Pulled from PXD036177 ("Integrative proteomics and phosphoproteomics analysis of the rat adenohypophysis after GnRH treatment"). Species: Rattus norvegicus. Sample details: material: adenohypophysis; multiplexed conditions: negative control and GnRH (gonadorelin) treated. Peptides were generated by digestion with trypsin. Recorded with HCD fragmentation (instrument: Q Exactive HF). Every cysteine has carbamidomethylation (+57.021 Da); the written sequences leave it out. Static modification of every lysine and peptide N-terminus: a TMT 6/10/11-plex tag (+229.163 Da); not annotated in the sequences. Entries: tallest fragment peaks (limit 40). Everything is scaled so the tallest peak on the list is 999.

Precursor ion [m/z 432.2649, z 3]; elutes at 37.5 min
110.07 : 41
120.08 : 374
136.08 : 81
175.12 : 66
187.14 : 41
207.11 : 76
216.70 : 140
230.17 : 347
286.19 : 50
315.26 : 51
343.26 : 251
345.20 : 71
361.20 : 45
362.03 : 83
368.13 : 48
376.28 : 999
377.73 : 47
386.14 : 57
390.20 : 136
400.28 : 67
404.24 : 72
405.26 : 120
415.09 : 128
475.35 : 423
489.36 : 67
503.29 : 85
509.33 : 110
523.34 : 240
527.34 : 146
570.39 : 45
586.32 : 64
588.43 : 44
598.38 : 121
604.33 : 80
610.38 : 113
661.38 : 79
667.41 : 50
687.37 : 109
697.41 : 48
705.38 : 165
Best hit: IPSASSFK
Certainty: 0.99
Modified residues: only the fixed ones
Monoisotopic mass: 1293.7698 Da
Cleavages seen: 6 of 7
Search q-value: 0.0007
Ion assignments: 376.28 is y1+, 523.34 is y2+, 610.38 is y3+, 697.41 is y4+, 343.26 is b1+, 527.34 is b3+, 598.38 is b4+, 509.33 is b3-H2O+, 667.41 is b5-H2O+, 315.26 is a1+, 120.08 is imm F, 230.17 is whole tag